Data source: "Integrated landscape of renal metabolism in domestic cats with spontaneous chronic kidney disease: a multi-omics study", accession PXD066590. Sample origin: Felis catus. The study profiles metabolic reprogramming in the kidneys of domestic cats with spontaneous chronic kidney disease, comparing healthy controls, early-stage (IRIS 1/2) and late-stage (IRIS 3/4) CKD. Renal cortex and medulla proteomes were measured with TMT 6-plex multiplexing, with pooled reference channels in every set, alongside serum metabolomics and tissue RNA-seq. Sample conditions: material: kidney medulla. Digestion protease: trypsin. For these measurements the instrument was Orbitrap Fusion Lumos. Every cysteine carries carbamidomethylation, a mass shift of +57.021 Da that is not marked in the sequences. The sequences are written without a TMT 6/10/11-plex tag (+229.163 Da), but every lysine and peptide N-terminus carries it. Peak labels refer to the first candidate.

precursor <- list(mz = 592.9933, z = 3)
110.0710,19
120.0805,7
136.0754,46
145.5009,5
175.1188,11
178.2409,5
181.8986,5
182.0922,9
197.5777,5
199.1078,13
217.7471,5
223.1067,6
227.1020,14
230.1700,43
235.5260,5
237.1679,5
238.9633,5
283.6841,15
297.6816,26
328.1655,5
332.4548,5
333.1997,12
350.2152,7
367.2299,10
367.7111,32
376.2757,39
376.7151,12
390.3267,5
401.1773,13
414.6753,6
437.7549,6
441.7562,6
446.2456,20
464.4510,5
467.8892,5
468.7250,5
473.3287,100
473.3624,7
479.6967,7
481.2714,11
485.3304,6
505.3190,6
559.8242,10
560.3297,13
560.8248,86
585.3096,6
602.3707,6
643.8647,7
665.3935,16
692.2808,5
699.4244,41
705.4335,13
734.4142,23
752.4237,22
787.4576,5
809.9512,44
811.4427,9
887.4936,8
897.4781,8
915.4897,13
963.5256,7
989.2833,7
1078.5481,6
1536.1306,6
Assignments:
- y1 +K, 376.2757
- y2 +P, 473.3287
- y2^2, 237.1679
- y3 +E, 602.3707
- y4 +P, 699.4244
- y4^2, 350.2152
- b1 +H, 367.2299
- b2 +N, 481.2714
- b3^2 +L, 297.6816
- b4 +A, 665.3935
- b4^2, 333.1997
- b5 +S, 752.4237
- b5^2, 376.7151
- b6 +Y, 915.4897
- b7 +Y, 1078.5481
- b5-18, 734.4142
- b5-18^2, 367.7111
- b6-18, 897.4781
- a6, 887.4936
- int PE-28, 199.1078
- int PE, 227.1020
- H immonium, 110.0710
- Y immonium, 136.0754
- intact tag, 230.1700
Matches:
- HNLASYYPEPK - 99%
Modifications: only the fixed ones
Theoretical neutral mass: 1775.9612 Da
Mass error: -1.8 ppm
Matched intensity: 57%
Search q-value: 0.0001
Organism: Felis catus
Precursor neutral mass: 1775.958 Da